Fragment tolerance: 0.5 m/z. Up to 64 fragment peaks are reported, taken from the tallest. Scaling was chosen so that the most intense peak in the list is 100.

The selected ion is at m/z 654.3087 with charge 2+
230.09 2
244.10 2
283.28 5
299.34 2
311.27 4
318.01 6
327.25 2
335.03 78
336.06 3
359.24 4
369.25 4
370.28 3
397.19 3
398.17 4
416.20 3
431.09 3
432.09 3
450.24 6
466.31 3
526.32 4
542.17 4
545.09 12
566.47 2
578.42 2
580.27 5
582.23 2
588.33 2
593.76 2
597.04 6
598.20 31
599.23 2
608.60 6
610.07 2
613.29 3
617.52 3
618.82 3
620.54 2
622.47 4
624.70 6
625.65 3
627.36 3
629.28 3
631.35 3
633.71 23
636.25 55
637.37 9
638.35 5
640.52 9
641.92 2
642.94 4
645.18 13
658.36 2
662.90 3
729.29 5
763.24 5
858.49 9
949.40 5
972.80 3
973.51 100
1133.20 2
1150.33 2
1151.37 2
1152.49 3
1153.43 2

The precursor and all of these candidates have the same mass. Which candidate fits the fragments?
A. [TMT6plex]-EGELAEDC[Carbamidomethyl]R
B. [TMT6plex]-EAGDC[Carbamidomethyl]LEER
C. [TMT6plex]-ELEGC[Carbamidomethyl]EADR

Answer: A

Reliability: 99%
Peak assignments: y2-17 = 318.01, y2 = 335.03, b1 = 359.24, b2-18 = 398.17, b2 = 416.20, y3-18 = 432.09, y3 = 450.24, b3 = 545.09, b4-18 = 640.52, prec-18(2+) = 645.18, b4 = 658.36, b5 = 729.29, y6 = 763.24, b6 = 858.49, y8 = 949.40, b7 = 973.51